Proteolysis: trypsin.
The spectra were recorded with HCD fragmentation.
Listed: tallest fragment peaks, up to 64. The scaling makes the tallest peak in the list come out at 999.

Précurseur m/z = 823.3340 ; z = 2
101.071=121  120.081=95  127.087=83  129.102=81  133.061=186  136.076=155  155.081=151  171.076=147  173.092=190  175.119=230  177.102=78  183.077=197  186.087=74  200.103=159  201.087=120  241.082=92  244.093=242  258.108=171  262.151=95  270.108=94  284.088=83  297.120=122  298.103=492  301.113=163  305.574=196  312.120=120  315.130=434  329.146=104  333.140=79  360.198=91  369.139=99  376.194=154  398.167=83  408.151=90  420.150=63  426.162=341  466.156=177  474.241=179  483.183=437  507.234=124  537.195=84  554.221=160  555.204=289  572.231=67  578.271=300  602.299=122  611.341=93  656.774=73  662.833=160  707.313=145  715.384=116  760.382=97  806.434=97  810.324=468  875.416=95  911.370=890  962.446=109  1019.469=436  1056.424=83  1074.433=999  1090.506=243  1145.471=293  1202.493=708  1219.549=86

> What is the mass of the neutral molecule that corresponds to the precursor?
With 1.00728 as the proton mass, (m/z − 1.00728) × 2 = 1644.653 Da.

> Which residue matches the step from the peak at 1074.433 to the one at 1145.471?
The gap amounts to 71.038; the matching residue is alanine (A) at residue mass 71.037.

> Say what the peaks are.
* 175.119 = y1+
* 262.151 = y2+
* 376.194 = y3+
* 507.234 = y4+
* 578.271 = y5+
* 707.313 = y6+
* 810.324 = y7+
* 911.370 = y8+
* 1074.433 = y9+
* 1145.471 = y10+
* 1202.493 = y11+
* 201.087 = b2+
* 572.231 = b6+
* 1056.424 = y9-H2O+
* 656.774 = y12-H2O++
* 183.077 = b2-H2O+
* 298.103 = b3-H2O+
* 426.162 = b4-H2O+
* 483.183 = b5-H2O+
* 554.221 = b6-H2O+
* 555.204 = b6-NH3+
* 173.092 = a2+
* 186.087 = internal QG
* 244.093 = internal DQ
* 301.113 = internal DQG
* 315.130 = internal ADQ
* 101.071 = immonium Q
* 136.076 = immonium Y

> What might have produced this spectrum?
EADQGAYTCEAMNSR 99%

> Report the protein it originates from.
Basement membrane-specific heparan sulfate proteoglycan core protein (Hspg2, Q05793), residues 471 to 485.